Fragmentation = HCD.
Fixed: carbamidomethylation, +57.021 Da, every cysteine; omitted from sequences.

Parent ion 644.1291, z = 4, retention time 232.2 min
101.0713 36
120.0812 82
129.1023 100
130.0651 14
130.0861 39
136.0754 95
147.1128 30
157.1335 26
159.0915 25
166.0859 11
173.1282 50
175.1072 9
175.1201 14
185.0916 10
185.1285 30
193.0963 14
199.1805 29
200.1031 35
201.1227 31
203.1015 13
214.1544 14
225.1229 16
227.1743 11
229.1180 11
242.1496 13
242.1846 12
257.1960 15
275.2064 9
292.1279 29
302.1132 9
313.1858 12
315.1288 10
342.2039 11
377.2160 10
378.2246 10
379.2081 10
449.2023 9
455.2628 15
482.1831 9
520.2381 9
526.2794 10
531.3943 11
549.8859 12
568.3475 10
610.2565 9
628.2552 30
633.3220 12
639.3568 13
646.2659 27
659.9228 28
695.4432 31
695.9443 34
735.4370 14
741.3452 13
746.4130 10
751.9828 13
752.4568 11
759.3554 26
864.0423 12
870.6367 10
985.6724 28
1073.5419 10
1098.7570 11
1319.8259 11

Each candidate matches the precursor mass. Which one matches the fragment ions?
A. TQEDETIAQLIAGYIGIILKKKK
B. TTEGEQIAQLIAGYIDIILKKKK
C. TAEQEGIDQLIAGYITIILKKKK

The answer is B. b and y ions with a match: 4 for A, 12 for B and 4 for C.

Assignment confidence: 99%
Peak assignments: imm. Q at 101.0713, y1-H2O at 129.1023, y1-NH3 at 130.0861, imm. Y at 136.0754, y1 at 147.1128, a2 at 175.1072, b2-H2O at 185.0916, b2 at 203.1015, int. IAG at 242.1496, y2-H2O at 257.1960, y2 at 275.2064, int. AGY at 292.1279, int. QIA at 313.1858, int. GEQ at 315.1288, int. GYID at 449.2023, y4 at 531.3943, y9++ at 549.8859, b6-H2O at 628.2552, b6 at 646.2659, y11++ at 659.9228, y12++ at 695.4432, y12++ iso1 at 695.9443, b7-H2O at 741.3452, y13++ at 751.9828, b7 at 759.3554, y15-NH3++ at 864.0423, y8 at 985.6724, y9 at 1098.7570